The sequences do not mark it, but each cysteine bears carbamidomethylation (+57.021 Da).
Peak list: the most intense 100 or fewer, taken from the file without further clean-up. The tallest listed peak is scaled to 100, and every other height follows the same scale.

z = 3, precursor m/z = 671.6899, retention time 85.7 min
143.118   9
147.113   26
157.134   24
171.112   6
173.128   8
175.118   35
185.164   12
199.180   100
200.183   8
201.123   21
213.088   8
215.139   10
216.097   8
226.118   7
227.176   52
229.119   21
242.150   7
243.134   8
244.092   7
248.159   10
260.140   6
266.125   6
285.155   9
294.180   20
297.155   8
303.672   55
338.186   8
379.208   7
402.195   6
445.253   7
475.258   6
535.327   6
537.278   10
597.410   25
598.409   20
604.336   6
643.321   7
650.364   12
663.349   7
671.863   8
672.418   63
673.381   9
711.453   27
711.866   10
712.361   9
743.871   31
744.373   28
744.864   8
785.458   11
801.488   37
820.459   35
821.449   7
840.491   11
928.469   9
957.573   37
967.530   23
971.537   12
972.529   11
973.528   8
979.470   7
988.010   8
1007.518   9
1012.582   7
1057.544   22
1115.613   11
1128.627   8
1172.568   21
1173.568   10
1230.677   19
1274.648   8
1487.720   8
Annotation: 147.113 [y1 +K], 294.180 [y2 +F], 535.327 [y4 +QL], 785.458 [y6 +LH], 1012.582 [y8 +QV], 1274.648 [y10 +M(ox)D], 743.871 [y12++ +PD], 227.176 [b2 +IL], 711.866 [y12-CH4SO++], 199.180 [a2], 379.208 [LHQ internal], 200.183 [a2 iso1], 712.361 [y12-CH4SO++ iso1], 744.373 [y12++ iso1]
Rank 1: ILVSNPDM(ox)DQVLHQLFK
How sure: 0.99
Modifications: oxidation on M8
Monoisotopic mass: 2012.0401 Da
Precursor mass error: +3.9 ppm
Neutral mass: 2012.048 Da
Residues the ladder does not order: V3-N5, P6-D7, M8-D9, Q10-V11, L12-H13, Q14-L15
Likely interfering peptide: DKVGAAISEGIMENPVIIR, charge 3, m/z 671.37; its peaks: 175.118 [y1], 597.410 [y5], 711.453 [y6], 840.491 [y7], 928.469 [b10], 971.537 [y8]

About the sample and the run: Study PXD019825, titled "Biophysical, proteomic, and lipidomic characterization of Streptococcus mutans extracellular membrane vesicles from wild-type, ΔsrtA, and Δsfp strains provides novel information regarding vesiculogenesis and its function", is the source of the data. This sample is of Streptococcus mutans serotype C origin. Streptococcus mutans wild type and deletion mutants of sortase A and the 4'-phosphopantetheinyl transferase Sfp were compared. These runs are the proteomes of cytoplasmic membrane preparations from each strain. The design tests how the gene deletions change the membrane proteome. The sample: material: cytoplasmic membrane; medium: Terleckyj defined medium; genotype: wild type. The sample was digested using trypsin. Run on Q Exactive HF.